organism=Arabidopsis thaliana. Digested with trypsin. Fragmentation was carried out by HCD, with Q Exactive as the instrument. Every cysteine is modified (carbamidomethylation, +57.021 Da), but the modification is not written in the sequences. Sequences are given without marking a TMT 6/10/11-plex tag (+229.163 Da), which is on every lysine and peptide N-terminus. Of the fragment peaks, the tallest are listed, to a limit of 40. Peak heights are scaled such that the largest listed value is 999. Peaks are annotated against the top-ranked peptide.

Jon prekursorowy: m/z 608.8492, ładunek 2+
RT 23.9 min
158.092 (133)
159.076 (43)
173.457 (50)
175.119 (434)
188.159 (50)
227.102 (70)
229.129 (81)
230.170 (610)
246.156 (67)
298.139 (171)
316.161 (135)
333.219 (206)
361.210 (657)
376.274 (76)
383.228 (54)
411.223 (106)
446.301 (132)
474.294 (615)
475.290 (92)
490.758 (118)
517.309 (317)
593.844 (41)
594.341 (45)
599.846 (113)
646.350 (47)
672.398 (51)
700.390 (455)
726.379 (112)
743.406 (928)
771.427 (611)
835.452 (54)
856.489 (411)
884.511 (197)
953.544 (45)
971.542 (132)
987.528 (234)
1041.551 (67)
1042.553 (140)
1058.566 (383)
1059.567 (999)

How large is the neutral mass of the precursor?
Neutral mass: 1215.684 Da; formula: (m/z − 1.00728) × 2.

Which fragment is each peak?
158.092 [y1-NH3], 159.076 [internal SA], 175.119 [y1], 227.102 [internal PE], 229.129 [y2-NH3], 230.170 [whole tag], 246.156 [y2], 298.139 [internal PEA], 316.161 [y3-NH3], 333.219 [a1], 361.210 [b1], 411.223 [internal LPEA], 446.301 [a2], 474.294 [b2], 517.309 [y5], 599.846 [p-H2O^2+], 646.350 [y6], 672.398 [a4], 700.390 [b4], 726.379 [y7-NH3], 743.406 [y7], 771.427 [b5], 856.489 [y8], 884.511 [b6], 971.542 [b7]

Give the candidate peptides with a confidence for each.
1) MLPEAISAR	confident, 99%

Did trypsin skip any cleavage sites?
No missed cleavages.

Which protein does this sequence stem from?
Protoporphyrinogen oxidase 1, chloroplastic (PPOX1, P55826), residues 285 to 293; it is shared, with other genes numbering 1.

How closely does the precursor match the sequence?
Since the calculated m/z is 608.8497, the error works out to -0.8 ppm.